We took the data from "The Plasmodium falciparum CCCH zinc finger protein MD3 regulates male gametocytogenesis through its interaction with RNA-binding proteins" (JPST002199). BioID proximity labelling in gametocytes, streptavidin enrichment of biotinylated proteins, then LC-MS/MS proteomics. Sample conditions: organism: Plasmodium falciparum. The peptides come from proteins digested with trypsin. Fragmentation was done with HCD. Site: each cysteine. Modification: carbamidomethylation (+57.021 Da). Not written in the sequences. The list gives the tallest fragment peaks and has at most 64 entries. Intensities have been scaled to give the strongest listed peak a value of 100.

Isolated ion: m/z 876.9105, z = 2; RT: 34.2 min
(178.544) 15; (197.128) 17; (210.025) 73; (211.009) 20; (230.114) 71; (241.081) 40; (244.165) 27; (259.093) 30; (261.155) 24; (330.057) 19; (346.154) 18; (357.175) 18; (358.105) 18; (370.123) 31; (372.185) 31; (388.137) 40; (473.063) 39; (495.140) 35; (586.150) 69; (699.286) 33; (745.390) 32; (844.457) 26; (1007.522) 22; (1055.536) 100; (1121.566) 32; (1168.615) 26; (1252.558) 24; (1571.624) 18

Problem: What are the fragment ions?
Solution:
- b2-18, 241.08
- b2, 259.09
- y2, 261.16
- b3-18, 370.12
- b3, 388.14
- y6, 745.39
- y7, 844.46
- y8, 1007.52
- y9, 1121.57

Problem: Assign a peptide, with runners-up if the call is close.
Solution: EEEIMNYVNEIQNK
P(correct): 99%

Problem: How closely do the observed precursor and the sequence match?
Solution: The calculated m/z equals 876.9091; accordingly, the error equals +1.6 ppm.

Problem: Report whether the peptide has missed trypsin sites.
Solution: There are none.

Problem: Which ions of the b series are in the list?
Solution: b2 and b3.

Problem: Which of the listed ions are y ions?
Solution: y2, y6, y7, y8 and y9.